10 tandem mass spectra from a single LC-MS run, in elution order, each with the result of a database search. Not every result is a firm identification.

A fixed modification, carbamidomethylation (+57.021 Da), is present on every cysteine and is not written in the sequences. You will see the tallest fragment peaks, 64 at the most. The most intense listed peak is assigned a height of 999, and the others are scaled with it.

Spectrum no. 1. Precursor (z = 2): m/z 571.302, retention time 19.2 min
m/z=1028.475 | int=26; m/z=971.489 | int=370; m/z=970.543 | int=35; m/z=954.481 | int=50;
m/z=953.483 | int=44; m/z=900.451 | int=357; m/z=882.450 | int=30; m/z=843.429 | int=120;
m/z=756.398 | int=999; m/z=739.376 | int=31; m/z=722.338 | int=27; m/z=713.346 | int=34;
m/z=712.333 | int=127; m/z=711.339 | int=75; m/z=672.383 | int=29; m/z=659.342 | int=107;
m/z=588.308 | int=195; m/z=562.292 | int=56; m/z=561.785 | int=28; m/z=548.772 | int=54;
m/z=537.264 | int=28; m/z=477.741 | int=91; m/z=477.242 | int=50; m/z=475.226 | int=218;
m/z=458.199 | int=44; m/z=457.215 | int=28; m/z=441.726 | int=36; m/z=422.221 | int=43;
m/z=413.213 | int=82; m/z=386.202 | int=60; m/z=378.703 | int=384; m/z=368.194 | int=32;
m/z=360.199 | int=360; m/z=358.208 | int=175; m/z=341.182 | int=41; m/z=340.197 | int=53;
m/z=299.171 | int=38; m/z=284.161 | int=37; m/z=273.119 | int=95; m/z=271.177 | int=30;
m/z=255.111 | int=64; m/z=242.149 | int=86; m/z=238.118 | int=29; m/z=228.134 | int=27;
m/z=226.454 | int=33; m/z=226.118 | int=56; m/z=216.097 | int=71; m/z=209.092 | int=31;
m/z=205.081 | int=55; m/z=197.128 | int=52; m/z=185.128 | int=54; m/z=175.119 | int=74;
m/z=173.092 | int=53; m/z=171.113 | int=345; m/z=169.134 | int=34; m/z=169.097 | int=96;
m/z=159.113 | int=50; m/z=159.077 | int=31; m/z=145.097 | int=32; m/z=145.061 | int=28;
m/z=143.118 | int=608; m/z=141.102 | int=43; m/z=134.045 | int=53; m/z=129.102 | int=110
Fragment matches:
141.10  internal-PA-CO
143.12  a2
145.06  internal-GS
169.10  internal-PA
171.11  b2
175.12  y1
185.13  internal-IA
216.10  internal-AGS
242.15  b3
271.18  a4
299.17  b4
358.21  a5
360.20  y3
368.19  b5-H2O
378.70  y7^2
386.20  b5
413.21  y8-H2O^2
422.22  y8^2
441.73  y9-H2O^2
457.22  y4-H2O
458.20  y4-NH3
475.23  y4
477.24  y10-H2O^2
562.29  precursor-H2O^2
588.31  y5
659.34  y6
739.38  y7-NH3
756.40  y7
843.43  y8
900.45  y9
953.48  y10-H2O
954.48  y10-H2O isotope
971.49  y10
Best match: GIAGSPALN[Deamidated]GQR - near certain, 99%

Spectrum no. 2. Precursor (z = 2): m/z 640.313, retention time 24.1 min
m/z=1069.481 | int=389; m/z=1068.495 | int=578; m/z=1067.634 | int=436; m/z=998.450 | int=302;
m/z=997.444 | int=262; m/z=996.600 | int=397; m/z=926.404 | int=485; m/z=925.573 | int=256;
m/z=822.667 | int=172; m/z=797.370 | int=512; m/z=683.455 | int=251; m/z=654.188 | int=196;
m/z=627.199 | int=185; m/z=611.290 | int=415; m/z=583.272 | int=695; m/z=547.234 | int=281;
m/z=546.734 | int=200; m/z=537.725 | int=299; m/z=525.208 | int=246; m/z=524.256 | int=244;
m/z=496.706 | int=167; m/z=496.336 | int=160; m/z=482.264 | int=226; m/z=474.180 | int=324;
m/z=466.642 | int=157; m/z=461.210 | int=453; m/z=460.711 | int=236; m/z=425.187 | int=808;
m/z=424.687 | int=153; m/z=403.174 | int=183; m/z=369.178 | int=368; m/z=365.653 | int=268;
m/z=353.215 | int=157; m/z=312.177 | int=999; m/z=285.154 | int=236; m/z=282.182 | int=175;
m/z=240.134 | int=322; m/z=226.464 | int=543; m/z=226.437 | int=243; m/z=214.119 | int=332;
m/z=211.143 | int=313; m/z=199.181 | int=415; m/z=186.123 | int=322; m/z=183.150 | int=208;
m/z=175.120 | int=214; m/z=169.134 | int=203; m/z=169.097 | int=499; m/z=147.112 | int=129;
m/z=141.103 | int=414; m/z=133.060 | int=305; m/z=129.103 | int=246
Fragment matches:
175.12  y1
183.15  a2
211.14  b2
240.13  internal-PAA
282.18  b3
312.18  y2
353.22  b4
369.18  internal-PAAE
482.26  b5
524.26  y4
583.27  y10^2
611.29  y5
797.37  y6
926.40  y7
997.44  y8
998.45  y8 isotope
1068.50  y9
Best match: LPAAEWSPDHR selected as M+1 - near certain, 99%

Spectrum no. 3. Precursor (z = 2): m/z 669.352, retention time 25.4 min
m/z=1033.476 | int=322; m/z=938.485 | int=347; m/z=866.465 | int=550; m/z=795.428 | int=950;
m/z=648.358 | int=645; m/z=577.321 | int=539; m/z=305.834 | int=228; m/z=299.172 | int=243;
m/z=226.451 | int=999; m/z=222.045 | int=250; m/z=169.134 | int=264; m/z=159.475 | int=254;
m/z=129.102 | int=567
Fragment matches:
577.32  y5
648.36  y6
795.43  y7
866.47  y8
Best match: LSAEAAFAPAPHR - very likely, 90%

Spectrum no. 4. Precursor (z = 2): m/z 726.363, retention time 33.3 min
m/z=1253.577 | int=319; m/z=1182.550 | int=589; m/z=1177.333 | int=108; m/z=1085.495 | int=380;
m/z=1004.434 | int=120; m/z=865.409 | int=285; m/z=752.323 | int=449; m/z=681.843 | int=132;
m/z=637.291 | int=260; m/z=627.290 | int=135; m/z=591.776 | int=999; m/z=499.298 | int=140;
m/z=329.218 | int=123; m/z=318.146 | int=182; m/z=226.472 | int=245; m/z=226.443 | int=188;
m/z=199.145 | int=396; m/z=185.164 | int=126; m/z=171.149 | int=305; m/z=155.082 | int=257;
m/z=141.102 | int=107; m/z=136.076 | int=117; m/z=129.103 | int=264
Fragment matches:
136.08  immonium Y
155.08  internal-PG
171.15  a2
199.15  b2
318.15  internal-PGY
591.78  y10^2
627.29  y11^2
637.29  y5
752.32  y6
865.41  y7
1085.50  y9
1182.55  y10
1253.58  y11
Best match: VVAPGYIDTEMTR - near certain, 99%

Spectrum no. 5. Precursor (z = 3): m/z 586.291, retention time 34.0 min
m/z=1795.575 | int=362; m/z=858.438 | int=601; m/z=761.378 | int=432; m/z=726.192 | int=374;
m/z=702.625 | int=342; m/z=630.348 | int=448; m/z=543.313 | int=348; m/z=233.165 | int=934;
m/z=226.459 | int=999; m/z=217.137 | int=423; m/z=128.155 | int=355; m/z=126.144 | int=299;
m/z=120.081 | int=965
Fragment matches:
120.08  immonium F
233.17  a2
543.31  y5
630.35  y6
761.38  y7
858.44  y8
Best match: FIISHEGDPMSPEGIK - very likely, 90%

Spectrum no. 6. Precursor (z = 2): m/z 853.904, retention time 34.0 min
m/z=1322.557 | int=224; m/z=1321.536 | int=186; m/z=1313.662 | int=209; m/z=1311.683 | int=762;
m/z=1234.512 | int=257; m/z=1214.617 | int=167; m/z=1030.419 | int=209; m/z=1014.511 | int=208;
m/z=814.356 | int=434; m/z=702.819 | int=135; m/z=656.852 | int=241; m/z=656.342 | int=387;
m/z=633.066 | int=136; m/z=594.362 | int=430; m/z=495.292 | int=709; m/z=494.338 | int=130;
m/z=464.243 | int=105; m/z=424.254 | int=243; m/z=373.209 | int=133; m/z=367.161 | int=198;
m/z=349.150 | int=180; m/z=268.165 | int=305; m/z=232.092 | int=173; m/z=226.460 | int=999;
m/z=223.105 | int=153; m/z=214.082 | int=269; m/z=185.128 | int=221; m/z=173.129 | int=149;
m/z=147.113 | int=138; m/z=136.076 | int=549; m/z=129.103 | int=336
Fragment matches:
129.10  y1-H2O
147.11  y1
185.13  b2
268.17  b3-H2O
373.21  y3
814.36  y7
1030.42  y9
1234.51  y11
1321.54  y12
Best match: ALTVSGFTDPDNDPEK selected as M+1 - very likely, 90%

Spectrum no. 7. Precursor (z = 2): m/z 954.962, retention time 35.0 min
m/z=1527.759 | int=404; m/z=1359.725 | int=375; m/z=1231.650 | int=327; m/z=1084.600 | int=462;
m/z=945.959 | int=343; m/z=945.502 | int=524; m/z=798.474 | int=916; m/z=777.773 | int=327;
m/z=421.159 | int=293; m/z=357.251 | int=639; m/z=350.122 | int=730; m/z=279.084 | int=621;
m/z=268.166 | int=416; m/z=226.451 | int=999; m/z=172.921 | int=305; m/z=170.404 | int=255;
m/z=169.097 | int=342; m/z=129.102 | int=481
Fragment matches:
129.10  y1-H2O
279.08  b2
350.12  b3
357.25  y3
421.16  b4
798.47  y8
945.96  precursor-H2O^2
1084.60  y11
1359.73  y13
Best match: M[Oxidation]MAAEQFTGQPGSTVPLK - toss-up, 50%; MM[Oxidation]AAEQFTGQPGSTVPLK - toss-up, 40%
The peaks do not settle the modification site.

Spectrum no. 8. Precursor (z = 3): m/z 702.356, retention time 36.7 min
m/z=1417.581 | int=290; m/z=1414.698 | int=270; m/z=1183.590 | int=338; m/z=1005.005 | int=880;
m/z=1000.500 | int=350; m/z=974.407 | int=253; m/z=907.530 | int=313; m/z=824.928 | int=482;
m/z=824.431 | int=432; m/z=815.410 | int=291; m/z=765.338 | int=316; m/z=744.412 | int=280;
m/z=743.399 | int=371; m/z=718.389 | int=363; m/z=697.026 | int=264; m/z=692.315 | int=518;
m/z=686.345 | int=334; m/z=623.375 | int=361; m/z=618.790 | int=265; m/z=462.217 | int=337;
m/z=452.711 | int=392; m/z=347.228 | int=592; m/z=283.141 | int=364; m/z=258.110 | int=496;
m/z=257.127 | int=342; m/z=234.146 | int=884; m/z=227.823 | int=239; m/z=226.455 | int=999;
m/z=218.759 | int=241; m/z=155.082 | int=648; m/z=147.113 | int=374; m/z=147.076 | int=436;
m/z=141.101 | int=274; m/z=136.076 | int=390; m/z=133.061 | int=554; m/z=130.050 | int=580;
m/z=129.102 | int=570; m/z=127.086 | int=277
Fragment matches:
127.09  a2
129.10  y1-H2O
136.08  immonium Y
147.11  y1
155.08  b2
234.15  y2
347.23  y3
452.71  b9-H2O^2
623.38  y5
692.32  b13^2
815.41  y14-H2O^2
824.43  y14^2
824.93  y14^2 isotope
907.53  y8
Best match: PGTTTPHTEFEGQVYILSK - very likely, 90%

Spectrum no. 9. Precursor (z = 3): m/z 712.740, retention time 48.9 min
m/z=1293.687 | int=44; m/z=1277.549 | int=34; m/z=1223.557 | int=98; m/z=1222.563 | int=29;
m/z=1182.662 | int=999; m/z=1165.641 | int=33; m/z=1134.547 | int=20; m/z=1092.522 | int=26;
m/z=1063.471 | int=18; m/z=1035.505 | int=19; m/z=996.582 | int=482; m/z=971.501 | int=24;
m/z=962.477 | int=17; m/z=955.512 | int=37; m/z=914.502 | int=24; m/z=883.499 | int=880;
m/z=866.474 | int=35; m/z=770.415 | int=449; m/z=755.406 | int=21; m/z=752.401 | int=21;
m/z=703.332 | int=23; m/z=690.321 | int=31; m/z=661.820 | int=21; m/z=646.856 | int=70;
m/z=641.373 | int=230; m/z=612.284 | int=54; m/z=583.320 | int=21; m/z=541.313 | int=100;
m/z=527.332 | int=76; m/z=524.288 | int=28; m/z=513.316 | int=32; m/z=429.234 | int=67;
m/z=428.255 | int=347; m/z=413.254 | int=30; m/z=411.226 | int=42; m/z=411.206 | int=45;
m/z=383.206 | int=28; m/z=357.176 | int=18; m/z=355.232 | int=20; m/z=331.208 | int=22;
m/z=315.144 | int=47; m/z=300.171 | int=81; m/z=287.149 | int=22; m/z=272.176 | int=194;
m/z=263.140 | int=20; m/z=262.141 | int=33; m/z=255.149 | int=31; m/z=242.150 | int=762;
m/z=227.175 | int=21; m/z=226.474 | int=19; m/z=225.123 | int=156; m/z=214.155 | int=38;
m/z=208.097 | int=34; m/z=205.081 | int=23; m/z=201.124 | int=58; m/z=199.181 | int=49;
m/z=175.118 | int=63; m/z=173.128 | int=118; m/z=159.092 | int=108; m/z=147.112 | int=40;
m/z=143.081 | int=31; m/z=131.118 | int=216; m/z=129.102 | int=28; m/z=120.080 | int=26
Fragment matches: none made
Best match: not identified

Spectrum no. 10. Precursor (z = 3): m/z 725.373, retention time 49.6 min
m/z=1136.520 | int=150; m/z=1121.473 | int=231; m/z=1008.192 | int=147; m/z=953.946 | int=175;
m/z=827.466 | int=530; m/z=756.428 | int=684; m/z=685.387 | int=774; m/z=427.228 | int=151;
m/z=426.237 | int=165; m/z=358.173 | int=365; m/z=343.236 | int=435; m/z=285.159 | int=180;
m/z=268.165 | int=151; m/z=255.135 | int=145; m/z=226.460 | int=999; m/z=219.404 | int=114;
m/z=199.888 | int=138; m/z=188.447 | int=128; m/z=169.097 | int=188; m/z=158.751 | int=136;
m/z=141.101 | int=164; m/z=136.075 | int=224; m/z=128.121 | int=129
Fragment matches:
136.08  immonium Y
285.16  b3
343.24  y3
358.17  internal-NAAT
427.23  b5
685.39  y7
756.43  y8
827.47  y9
1121.47  b11
Best match: GLNAATGEYEDLLAAGVADPVK - very likely, 90%

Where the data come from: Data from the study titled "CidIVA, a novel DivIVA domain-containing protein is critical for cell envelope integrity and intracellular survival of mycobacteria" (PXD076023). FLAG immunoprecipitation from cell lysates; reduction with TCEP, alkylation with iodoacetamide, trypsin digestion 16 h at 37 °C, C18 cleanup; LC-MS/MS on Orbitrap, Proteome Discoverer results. The sample: organism: Mycobacterium smegmatis; material: cell lysate immunoprecipitate; treatment: anti-FLAG pull-down; time: 12 h growth. The protease used was trypsin. Instrument: orbitrap, HCD.